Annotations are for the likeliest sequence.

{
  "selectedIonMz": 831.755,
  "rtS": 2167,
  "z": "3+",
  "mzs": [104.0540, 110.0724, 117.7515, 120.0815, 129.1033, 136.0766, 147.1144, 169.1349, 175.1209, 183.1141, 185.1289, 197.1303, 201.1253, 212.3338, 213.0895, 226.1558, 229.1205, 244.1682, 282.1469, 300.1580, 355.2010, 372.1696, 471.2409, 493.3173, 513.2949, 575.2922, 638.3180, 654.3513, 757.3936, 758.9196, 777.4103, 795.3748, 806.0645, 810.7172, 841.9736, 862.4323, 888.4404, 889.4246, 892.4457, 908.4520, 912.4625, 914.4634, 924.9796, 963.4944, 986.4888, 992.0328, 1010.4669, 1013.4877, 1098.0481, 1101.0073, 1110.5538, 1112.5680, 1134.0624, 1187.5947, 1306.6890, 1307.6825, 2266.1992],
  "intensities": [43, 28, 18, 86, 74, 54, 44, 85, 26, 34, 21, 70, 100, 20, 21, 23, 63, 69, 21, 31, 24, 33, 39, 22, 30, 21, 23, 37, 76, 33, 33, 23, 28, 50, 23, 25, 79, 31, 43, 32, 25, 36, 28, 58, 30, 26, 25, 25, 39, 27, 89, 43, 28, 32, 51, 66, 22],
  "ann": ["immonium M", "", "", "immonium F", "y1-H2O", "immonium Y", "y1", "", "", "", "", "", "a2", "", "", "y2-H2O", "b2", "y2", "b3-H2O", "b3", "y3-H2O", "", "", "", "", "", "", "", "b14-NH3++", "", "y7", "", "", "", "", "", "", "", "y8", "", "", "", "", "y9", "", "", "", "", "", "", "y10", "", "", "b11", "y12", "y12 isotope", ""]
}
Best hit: EVAPDYKGPVMPVFADGSFLEPK
Confidence: probable, 90%
PTMs: none
Calculated monoisotopic mass: 2492.2297 Da
Matched intensity: 47%
Cleavages seen: 9 of 22
Protein: Uroporphyrinogen decarboxylase (DEACI_1611, A0A8S0W2S8)
Organism: Acididesulfobacillus acetoxydans

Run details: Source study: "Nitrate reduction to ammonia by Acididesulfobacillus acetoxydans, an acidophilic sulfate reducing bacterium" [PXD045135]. Derived from Acididesulfobacillus acetoxydans. Experimental condition: strain: DSM 29876; material: cells; medium: anoxic basal medium with glycerol and yeast extract; time: mid-exponential phase; treatment: nitrate as electron acceptor (20 mM nitrate). The digest was prepared with trypsin. These are HCD spectra acquired on Orbitrap Exploris 480.